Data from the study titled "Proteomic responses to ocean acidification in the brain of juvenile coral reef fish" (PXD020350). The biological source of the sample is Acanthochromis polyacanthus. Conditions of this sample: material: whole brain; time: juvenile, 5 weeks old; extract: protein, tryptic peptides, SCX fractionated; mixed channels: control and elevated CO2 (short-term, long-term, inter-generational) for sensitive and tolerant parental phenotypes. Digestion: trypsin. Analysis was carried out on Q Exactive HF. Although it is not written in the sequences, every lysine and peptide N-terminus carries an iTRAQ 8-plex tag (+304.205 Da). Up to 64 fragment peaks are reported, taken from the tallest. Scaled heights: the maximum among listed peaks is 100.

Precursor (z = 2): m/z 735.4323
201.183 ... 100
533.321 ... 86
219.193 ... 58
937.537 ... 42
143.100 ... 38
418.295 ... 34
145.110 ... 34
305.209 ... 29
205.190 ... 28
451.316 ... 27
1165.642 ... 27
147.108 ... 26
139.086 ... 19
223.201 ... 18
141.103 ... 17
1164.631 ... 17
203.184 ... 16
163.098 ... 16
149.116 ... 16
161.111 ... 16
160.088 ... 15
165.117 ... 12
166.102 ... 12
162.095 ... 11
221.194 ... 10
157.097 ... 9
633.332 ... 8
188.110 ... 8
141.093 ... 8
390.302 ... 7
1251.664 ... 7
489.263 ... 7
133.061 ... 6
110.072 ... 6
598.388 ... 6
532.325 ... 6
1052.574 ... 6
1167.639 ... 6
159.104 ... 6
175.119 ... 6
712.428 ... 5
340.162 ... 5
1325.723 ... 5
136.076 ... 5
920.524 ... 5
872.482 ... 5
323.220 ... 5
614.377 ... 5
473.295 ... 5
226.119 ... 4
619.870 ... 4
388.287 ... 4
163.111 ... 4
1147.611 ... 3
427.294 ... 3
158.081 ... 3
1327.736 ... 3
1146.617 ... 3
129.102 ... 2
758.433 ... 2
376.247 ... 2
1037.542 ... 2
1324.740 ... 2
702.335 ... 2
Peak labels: y_1 +K at 451.32, y_2 +F at 598.39, y_3 +N at 712.43, y_5 +PQ at 937.54, y_6 +D at 1052.57, b_1 +I at 418.30, b_2 +D at 533.32, b_4 +PQ at 758.43, b_5 +N at 872.48, a_1 at 390.30, internal PQN at 340.16, whole tag at 305.21
What it could be:
1. IDPQNFK	99%
Modifications: only the fixed ones
Share of listed intensity explained: 28%
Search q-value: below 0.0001
Measured neutral mass: 1468.850 Da
Order not fixed by the main ion series: P3-Q4